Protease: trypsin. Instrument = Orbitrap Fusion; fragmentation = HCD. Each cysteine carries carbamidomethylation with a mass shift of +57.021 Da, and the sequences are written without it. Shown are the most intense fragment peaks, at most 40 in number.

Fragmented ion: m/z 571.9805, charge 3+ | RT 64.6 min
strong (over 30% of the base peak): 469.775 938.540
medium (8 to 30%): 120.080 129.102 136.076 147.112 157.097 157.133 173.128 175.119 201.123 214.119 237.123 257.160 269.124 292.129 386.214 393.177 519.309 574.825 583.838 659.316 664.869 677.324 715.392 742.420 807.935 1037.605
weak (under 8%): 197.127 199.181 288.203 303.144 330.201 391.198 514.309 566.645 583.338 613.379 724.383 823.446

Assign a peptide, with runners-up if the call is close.
1. VGGATYQVPVEVKPNR (prob. 99%)

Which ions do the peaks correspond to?
129.102 a2
136.076 imm(Y)
157.097 b2
175.119 y1
197.127 internal-VP
214.119 b3
292.129 internal-YQ
386.214 y3
391.198 internal-YQV
393.177 internal-TYQ
469.775 y8++
514.309 y4
519.309 y9++
574.825 y10-NH3++
583.338 y10++
583.838 y10++ M+1
613.379 y5
659.316 b7-H2O
664.869 b13++
677.324 b7
715.392 y12++
742.420 y6
807.935 y15++
938.540 y8
1037.605 y9